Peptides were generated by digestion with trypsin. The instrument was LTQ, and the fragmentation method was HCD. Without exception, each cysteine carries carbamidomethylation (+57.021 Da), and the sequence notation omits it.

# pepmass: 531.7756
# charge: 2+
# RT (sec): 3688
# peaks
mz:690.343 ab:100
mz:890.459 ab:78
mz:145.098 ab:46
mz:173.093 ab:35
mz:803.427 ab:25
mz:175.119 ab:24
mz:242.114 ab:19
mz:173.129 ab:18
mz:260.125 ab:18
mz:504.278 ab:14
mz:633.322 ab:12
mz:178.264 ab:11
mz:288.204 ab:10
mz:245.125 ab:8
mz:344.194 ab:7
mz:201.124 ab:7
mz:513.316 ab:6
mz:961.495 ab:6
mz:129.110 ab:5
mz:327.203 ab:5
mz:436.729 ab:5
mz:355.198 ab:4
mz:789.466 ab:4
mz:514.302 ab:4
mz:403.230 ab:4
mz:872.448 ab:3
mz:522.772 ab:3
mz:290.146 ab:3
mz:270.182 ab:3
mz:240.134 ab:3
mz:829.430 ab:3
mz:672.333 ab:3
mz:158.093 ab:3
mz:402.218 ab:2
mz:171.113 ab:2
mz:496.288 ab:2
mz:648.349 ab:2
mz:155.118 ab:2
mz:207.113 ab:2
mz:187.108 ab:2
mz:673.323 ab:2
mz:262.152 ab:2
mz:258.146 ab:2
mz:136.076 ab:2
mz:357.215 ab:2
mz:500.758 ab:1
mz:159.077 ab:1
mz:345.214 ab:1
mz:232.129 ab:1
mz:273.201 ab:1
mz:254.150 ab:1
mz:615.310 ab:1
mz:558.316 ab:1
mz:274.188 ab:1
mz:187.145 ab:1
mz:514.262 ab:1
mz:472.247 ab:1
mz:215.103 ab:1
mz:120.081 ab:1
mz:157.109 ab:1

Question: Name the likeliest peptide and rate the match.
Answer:
* TASLGETLDR, probability 99%

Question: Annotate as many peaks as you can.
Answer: 690.343 (y6), 890.459 (y8), 145.098 (a2), 173.093 (b2), 803.427 (y7), 175.119 (y1), 242.114 (b3-H2O), 173.129 (int(SL-CO)), 260.125 (b3), 504.278 (y4), 633.322 (y5), 201.124 (int(SL)), 961.495 (y9), 436.729 (y8-H2O²⁺), 355.198 (b4-H2O), 403.230 (y3), 872.448 (y8-H2O), 522.772 (precursor-H2O²⁺), 290.146 (y2), 240.134 (int(SLG-H2O)), 672.333 (y6-H2O), 158.093 (y1-NH3), 402.218 (y7²⁺), 171.113 (int(LG)), 258.146 (int(SLG)), 159.077 (int(AS)), 232.129 (a3), 615.310 (y5-H2O), 472.247 (y9-H2O²⁺), 157.109 (y1-H2O)

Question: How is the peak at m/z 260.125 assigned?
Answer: The peak at m/z 260.125 is assigned to b3, which represents the first 3 residues (TAS), charge 1+.

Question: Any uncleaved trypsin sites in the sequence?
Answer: None present.

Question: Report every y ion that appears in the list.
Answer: y1, y2, y3, y4, y5, y6, y7, y8 and y9.